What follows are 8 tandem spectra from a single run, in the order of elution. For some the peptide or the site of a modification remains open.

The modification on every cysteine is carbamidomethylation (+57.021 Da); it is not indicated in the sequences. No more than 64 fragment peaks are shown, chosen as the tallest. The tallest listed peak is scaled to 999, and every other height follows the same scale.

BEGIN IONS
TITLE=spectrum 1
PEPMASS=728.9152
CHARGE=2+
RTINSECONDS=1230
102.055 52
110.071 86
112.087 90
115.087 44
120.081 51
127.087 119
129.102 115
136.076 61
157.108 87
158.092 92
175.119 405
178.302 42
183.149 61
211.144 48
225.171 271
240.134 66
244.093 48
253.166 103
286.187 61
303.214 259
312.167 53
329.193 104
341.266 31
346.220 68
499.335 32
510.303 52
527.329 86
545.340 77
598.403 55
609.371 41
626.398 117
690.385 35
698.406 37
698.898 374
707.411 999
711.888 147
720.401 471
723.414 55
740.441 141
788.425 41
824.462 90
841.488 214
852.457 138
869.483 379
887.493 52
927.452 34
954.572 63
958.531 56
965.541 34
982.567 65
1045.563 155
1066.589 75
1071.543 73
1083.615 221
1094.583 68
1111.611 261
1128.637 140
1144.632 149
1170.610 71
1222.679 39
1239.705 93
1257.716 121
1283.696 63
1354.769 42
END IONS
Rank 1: unknown
Neutral mass: 1455.816 Da

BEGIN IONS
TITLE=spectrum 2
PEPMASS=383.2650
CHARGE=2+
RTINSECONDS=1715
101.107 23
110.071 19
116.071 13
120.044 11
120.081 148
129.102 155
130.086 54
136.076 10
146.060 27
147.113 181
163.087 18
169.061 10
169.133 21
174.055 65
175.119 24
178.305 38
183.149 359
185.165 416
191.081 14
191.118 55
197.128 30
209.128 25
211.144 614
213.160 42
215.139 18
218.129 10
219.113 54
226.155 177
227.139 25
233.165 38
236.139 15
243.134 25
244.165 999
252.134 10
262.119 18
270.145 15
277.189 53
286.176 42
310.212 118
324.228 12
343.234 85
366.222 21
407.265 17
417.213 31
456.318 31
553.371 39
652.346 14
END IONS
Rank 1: VLPLVPK
Conf.: secure, 98%
Neutral mass: 764.515 Da
Annotated peaks: Imm-K (101.107) | y1-H2O (129.102) | y1-NH3 (130.086) | y1 (147.113) | internal VP-CO (169.133) | internal LP-CO (183.149) | a2 (185.165) | internal VP (197.128) | internal LP (211.144) | b2 (213.160) | y2-H2O (226.155) | y2-NH3 (227.139) | y2 (244.165) | y5++ (277.189) | b3 (310.212) | internal LPL (324.228) | y3 (343.234) | internal PLVP (407.265) | y4 (456.318) | y5 (553.371)

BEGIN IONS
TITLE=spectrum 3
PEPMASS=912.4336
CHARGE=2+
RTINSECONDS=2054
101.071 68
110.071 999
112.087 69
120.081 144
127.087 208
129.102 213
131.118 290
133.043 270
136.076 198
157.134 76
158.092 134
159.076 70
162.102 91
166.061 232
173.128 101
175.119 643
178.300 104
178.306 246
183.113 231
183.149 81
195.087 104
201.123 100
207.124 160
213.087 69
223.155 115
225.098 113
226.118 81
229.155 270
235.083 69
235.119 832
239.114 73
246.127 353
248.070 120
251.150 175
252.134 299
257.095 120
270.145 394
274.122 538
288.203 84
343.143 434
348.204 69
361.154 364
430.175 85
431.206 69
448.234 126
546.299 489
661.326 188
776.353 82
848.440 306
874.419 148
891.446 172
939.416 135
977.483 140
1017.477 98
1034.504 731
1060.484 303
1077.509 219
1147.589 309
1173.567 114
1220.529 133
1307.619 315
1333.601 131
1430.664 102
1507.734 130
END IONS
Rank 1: no peptide assigned
Neutral mass: 1822.853 Da

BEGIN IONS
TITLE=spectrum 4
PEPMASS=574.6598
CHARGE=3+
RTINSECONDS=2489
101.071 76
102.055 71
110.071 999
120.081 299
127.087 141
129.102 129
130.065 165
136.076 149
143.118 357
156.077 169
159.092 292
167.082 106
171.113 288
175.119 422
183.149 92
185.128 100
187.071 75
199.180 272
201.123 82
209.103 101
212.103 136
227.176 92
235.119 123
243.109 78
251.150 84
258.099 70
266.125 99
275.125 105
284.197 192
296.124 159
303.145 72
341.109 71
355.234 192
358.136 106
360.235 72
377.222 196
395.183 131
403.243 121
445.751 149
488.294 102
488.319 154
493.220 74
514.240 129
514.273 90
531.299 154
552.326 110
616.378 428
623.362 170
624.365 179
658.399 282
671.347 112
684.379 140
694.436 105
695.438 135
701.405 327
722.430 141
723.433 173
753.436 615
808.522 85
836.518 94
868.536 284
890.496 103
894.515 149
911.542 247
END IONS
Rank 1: AVIAVNQDPLGLQGK(+43.01)R
Conf.: probable, 85%
Neutral mass: 1720.958 Da
Annotated peaks: Imm-Q (101.071) | a2 (143.118) | b2 (171.113) | y1 (175.119) | b3 (284.197) | b4 (355.234) | internal NQD (358.136) | y3 (403.243) | y4-NH3 (514.273) | y4 (531.299) | y12++ (684.379) | y6 (701.405) | y8-NH3 (894.515) | y8 (911.542)

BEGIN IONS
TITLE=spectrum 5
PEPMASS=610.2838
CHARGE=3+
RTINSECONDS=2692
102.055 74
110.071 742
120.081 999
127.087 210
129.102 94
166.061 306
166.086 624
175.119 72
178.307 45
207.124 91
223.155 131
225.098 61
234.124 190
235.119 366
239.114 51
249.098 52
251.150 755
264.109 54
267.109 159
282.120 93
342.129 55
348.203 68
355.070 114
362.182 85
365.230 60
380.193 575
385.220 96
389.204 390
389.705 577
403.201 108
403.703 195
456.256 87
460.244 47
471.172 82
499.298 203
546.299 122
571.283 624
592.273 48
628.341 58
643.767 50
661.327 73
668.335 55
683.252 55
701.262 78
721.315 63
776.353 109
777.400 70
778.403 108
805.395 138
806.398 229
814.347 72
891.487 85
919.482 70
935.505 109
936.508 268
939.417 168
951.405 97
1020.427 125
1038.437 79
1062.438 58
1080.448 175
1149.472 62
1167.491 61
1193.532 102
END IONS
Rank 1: IHEPDEETELHSFVF
Conf.: secure, 99%
Neutral mass: 1827.830 Da
Annotated peaks: Imm-E (102.055) | Imm-H (110.071) | Imm-F (120.081) | y1 (166.086) | a2 (223.155) | b2 (251.150) | internal EPD (342.129) | b3-H2O (362.182) | b3 (380.193) | internal EPDE (471.172) | b5 (592.273) | internal PDEETE (701.262) | b6 (721.315) | b8 (951.405) | b9-H2O (1062.438) | b9 (1080.448) | b10 (1193.532)

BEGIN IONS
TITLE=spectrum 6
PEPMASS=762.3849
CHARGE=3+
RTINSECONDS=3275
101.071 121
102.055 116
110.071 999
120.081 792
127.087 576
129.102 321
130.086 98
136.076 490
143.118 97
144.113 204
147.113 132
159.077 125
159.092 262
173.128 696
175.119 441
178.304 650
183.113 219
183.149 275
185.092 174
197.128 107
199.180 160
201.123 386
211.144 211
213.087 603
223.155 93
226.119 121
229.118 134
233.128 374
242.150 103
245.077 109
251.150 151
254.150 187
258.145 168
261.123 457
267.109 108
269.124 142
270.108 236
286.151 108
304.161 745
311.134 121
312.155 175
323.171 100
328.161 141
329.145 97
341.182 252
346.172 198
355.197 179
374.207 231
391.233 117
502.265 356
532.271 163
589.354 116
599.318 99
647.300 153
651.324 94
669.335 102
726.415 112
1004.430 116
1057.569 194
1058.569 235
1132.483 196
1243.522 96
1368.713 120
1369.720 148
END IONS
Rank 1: SIPYLQPIIQGANNEDIDER
Conf.: probable, 90%
Neutral mass: 2284.133 Da
Annotated peaks: Imm-Q (101.071) | Imm-E (102.055) | Imm-Y (136.076) | a2 (173.128) | y1 (175.119) | b2-H2O (183.113) | b2 (201.123) | y2-H2O (286.151) | y2 (304.161) | internal IPY (374.207) | internal PYLQ (502.265) | y4 (532.271) | internal PYLQP (599.318) | y5 (647.300) | y8 (1004.430) | y10 (1132.483) | y11-NH3 (1243.522)

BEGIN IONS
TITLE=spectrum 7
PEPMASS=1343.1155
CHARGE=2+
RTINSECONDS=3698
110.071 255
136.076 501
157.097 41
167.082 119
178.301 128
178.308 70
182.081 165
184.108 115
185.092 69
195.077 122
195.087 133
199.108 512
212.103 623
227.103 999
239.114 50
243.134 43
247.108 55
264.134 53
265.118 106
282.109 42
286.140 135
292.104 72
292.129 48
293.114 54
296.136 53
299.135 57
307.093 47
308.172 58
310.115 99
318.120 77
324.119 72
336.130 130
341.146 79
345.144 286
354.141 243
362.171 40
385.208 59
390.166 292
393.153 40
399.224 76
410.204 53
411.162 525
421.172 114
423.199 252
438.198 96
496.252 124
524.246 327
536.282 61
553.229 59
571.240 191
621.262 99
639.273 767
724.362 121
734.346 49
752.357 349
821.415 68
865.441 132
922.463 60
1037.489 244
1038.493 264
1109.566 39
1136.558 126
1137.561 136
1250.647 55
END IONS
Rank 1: DTHGIDILGDVIESSTYSPNPEYY
Conf.: secure, 99%
Neutral mass: 2684.216 Da
Annotated peaks: Imm-H (110.071) | Imm-Y (136.076) | internal SP-CO (157.097) | internal SP-H2O (167.082) | y1 (182.081) | internal PN-CO (184.108) | internal SP (185.092) | internal HG (195.087) | internal PE-CO (199.108) | internal PN (212.103) | internal PE (227.103) | internal TH (239.114) | internal IE (243.134) | internal TY-H2O (247.108) | internal TY (265.118) | internal GID (286.140) | internal EY (293.114) | internal THG (296.136) | internal SPN (299.135) | internal HGI (308.172) | b3-H2O (336.130) | internal NPE (341.146) | y2 (345.144) | b3 (354.141) | internal LGDV (385.208) | internal PEY (390.166) | b4-H2O (393.153) | internal GIDI (399.224) | b4 (411.162) | internal HGID (423.199) | internal PNPE (438.198) | a5 (496.252) | b5 (524.246) | y4-H2O (553.229) | y4 (571.240) | b6-H2O (621.262) | b6 (639.273) | b14-H2O++ (724.362) | b7-H2O (734.346) | b7 (752.357) | b8 (865.441) | b9 (922.463) | b10 (1037.489) | b10 13C (1038.493) | b11 (1136.558) | b11 13C (1137.561)

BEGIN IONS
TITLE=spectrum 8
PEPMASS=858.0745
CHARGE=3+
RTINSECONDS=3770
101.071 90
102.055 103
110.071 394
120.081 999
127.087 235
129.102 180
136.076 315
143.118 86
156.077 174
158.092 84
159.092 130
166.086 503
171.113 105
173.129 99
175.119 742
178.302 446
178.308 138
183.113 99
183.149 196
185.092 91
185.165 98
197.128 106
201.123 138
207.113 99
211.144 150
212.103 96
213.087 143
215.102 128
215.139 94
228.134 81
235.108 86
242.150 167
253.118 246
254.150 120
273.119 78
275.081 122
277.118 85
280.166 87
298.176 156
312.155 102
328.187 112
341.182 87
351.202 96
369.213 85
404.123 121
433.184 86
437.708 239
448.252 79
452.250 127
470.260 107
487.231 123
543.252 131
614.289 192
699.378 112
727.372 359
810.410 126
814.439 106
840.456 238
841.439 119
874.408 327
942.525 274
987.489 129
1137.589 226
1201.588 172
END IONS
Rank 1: QREEALM(+15.99)LVDVLLNCENFESF
Conf.: probable, 90%
Neutral mass: 2571.202 Da
Annotated peaks: a1 (101.071) | Imm-E (102.055) | Imm-F (120.081) | y1 (166.086) | y2-H2O (235.108) | y2 (253.118) | internal LVD (328.187) | internal NCE (404.123) | b7++ (437.708) | b4 (543.252) | b5 (614.289) | a6 (699.378) | b6 (727.372) | b7-CH4SO (810.410) | b7 (874.408) | b8 (987.489) | b10-CH4SO (1137.589) | b10 (1201.588)

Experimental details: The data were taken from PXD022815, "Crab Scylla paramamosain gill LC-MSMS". Taxonomy: Scylla paramamosain. Gill proteins extracted with 8 M urea and sonication, cleaned up, separated by SDS-PAGE in five fractions, in-gel trypsin digestion, fractions pooled; C18 nanoLC with 194 min gradient on Orbitrap Fusion Lumos, DDA HCD; MaxQuant LFQ. The proteins had been digested by trypsin. Note that the data were acquired on Orbitrap Fusion Lumos with HCD fragmentation.